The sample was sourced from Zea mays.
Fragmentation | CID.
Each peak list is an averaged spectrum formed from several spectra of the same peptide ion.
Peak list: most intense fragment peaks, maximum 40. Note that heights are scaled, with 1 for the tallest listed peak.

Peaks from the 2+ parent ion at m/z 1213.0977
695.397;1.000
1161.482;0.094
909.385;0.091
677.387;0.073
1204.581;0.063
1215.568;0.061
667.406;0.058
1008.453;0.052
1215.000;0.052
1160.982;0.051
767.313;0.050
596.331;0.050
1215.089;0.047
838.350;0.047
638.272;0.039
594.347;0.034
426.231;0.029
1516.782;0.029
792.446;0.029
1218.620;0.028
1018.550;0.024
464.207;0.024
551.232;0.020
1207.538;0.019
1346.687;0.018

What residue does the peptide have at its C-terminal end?
Tryptophan, written W.

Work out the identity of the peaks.
464.207 [y4] | 551.232 [y5] | 638.272 [y6] | 767.313 [y7] | 838.350 [y8] | 909.385 [y9] | 1008.453 [y10] | 1207.538 [y13] | 426.231 [b4] | 596.331 [b6] | 695.397 [b7] | 792.446 [b8] | 1018.550 [b10] | 1218.620 [b12] | 1346.687 [b14] | 1516.782 [b16] | 677.387 [b7-18] | 667.406 [a7] | 1204.581 [precursor-17^2+]

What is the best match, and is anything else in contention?
VTPQLGVPPEEAGAAVAAESSTGTW
Match probability: 99%

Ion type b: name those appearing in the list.
b4, b6, b7, b8, b10, b12, b14 and b16.